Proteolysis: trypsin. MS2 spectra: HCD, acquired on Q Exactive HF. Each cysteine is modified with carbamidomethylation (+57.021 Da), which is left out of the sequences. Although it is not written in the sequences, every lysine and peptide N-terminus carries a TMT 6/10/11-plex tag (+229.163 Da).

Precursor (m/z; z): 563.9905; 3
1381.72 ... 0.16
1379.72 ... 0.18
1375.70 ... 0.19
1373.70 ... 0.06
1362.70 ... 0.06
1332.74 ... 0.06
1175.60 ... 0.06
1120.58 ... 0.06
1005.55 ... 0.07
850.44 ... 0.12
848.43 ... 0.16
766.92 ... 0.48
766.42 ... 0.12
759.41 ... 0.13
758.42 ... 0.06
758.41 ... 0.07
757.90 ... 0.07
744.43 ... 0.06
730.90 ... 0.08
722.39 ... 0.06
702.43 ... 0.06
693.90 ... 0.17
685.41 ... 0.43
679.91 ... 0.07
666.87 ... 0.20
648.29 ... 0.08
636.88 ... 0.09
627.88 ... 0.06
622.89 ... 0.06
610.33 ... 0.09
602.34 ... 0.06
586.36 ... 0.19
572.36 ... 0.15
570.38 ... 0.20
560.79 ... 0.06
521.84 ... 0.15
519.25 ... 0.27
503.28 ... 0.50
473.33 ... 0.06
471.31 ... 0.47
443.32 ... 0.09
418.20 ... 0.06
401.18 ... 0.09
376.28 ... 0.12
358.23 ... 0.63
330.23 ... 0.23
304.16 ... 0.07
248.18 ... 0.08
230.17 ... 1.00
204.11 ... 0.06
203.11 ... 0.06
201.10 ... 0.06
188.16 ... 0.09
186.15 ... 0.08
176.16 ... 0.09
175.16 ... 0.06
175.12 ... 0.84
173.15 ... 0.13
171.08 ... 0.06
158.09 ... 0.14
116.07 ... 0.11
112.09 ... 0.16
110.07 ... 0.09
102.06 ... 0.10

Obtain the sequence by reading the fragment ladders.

Neutral precursor mass: 1688.950 Da, from m/z 563.9905 at charge 3+.

y ions in order from the C-terminus, measured from water plus a proton (19.018):
y1 175.12: +156.10 = R
y2 304.16: +129.04 = E
y3 418.20: +114.04 = N
y4 519.25: +101.05 = T
y5 648.29: +129.04 = E
y6 1005.55: +357.26 = K(+229.16)
y7 1120.58: +115.03 = D
y9 1332.74: +212.16 = a gap (could be L/I + V, in either order)
From the final y ion to the full peptide (MH+): 357.22 = Q with the terminal +229.16

From the N-terminus, the b series, with one proton (1.007) as its origin:
b1 358.23: +357.22 = Q with the terminal +229.16
b2 471.31: +113.08 = L/I
b3 570.38: +99.07 = V
b4 685.41: +115.03 = D

For the matched peptide, QLVDKETNER, the calculated mass is 1688.946 Da. The mass differences alone cannot distinguish L from I.

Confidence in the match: 0.99
Fragment annotation: 230.17 -> tag ion, 175.12 -> y1, 358.23 -> b1, 503.28 -> y6^2+, 471.31 -> b2, 685.41 -> b4, 519.25 -> y4, 330.23 -> a1, 570.38 -> b3, 666.87 -> y9^2+, 586.36 -> b6^2+, 693.90 -> b8^2+, 112.09 -> imm(R-NH3), 572.36 -> internal-VDK, 521.84 -> b5^2+, 158.09 -> y1-NH3, 102.06 -> imm(E), 610.33 -> y8^2+, 401.18 -> y3-NH3, 443.32 -> a2, 636.88 -> b7^2+, 648.29 -> y5, 304.16 -> y2, 1005.55 -> y6, 758.42 -> b9^2+, 1120.58 -> y7, 627.88 -> b7-H2O^2+, 602.34 -> internal-DKE, 418.20 -> y3, 560.79 -> y7^2+, 1332.74 -> y9